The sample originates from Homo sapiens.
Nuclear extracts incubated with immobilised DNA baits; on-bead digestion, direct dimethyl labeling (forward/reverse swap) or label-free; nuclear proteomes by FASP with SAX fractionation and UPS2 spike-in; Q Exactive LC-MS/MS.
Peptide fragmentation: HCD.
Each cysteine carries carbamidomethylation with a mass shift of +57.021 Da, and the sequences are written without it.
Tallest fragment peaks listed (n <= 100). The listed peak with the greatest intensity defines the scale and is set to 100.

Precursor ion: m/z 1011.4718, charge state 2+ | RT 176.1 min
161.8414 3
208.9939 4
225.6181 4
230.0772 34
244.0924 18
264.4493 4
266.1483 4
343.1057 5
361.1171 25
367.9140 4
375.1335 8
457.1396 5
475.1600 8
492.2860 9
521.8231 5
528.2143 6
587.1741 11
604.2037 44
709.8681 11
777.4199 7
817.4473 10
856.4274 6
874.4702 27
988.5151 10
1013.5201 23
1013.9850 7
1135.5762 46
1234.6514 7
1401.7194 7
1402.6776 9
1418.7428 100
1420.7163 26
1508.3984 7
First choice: NDMNEPSVFNGPEVTMLK (prob. 99%)
Chemical formula: C86H136N22O30S2
Calculated monoisotopic mass: 2020.9234 Da
Precursor mass error: +2.8 ppm
Intensity explained: 75%
Bond coverage: 10 of 17
Protein match: Neutral alpha-glucosidase AB (GANAB, Q14697)
Location: 541-558
Neutral mass: 2020.929 Da
Peak assignments: 1418.7428 y13, 1135.5762 y10, 604.2037 b5, 230.0772 b2, 874.4702 y8, 361.1171 b3, 244.0924 internal NE, 587.1741 b5-NH3, 709.8681 y13^2, 817.4473 y7, 988.5151 y9, 492.2860 y4, 475.1600 b4, 375.1335 internal MNE, 1401.7194 y13-NH3, 1234.6514 y11, 343.1057 b3-H2O